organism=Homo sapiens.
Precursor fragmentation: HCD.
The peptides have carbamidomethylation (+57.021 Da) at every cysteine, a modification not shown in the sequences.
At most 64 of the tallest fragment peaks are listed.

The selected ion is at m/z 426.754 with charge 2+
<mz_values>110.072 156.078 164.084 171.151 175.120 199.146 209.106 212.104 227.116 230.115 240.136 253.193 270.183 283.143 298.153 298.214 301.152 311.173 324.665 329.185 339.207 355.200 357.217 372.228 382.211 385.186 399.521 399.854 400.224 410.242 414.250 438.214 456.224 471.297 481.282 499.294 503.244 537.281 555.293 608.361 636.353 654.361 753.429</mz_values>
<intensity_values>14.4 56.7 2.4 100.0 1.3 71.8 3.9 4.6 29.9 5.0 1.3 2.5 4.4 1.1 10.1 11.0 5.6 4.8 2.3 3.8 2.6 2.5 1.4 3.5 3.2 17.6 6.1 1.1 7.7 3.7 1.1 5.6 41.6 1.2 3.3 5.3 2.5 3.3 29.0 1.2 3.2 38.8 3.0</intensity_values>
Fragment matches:
y1: 156.078
y2: 227.116
y3: 298.153
y4: 385.186
y5: 456.224
y6: 555.293
y7: 654.361
y8: 753.429
b2: 199.146
b3: 298.214
y2-H2O: 209.106
y5-H2O: 438.214
y6-H2O: 537.281
y7-H2O: 636.353
a2: 171.151
ASA-H2O internal: 212.104
ASA internal: 230.115
VVA internal: 270.183
ASAA internal: 301.152
VASA internal: 329.185
VVAS internal: 357.217
H immonium: 110.072
Sequence: VVVVASAAH (0.99)
Elemental formula: C38H65N11O11
Calculated monoisotopic mass: 851.4865 Da
Cleavages seen: 8 of 8
From protein: Dehydrogenase/reductase SDR family member 13 (DHRS13, Q6UX07)
Protein positions: 165-173
Measured neutral mass: 851.493 Da